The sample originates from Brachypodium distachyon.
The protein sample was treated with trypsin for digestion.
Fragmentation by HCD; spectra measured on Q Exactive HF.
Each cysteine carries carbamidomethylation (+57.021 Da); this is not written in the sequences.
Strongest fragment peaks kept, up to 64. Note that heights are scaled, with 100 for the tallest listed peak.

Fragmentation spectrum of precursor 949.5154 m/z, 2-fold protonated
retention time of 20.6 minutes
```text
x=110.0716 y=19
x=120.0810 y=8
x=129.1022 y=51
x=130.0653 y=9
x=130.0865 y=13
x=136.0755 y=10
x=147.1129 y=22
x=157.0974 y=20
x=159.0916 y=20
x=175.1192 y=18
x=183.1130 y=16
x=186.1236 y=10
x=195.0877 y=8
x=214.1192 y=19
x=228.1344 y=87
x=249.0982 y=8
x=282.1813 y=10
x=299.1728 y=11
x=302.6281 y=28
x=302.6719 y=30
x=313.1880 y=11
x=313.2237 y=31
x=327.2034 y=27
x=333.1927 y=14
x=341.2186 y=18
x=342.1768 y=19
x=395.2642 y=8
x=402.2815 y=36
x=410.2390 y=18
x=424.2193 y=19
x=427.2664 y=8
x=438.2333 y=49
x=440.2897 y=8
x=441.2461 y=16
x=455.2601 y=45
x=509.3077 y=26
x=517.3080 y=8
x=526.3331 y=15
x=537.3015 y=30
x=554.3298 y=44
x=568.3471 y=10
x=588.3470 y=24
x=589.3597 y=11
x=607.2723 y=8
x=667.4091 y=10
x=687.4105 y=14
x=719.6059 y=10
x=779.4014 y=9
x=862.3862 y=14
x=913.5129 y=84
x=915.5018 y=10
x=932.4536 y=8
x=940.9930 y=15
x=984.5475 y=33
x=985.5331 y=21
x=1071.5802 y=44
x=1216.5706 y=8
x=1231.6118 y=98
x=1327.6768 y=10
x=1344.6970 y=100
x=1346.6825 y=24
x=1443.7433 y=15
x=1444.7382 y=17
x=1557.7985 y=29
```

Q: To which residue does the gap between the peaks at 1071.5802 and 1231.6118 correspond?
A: The spacing comes out at 160.0316. That corresponds to cysteine (C) with carbamidomethylation, residue mass 160.0306.

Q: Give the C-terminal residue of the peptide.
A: K, lysine.

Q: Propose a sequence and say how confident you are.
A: VGAINVICSAPEVADRVK
Chance of being right: 0.99
Runners-up: none

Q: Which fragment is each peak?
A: 129.1022 [a2], 130.0865 [y1-NH3], 147.1129 [y1], 157.0974 [b2], 186.1236 [NV-CO internal], 214.1192 [NV internal], 228.1344 [b3], 299.1728 [AIN internal], 313.2237 [a4], 327.2034 [INV internal], 341.2186 [b4], 402.2815 [y3], 427.2664 [a5], 438.2333 [b5-NH3], 440.2897 [INVI internal], 455.2601 [b5], 517.3080 [y4], 526.3331 [a6], 537.3015 [b6-NH3], 554.3298 [b6], 588.3470 [y5], 667.4091 [b7], 687.4105 [y6], 779.4014 [y14++], 913.5129 [y8], 940.9930 [prec-NH3++], 984.5475 [y9], 1071.5802 [y10], 1231.6118 [y11], 1327.6768 [y12-NH3], 1344.6970 [y12], 1443.7433 [y13], 1444.7382 [y13 isotope], 1557.7985 [y14]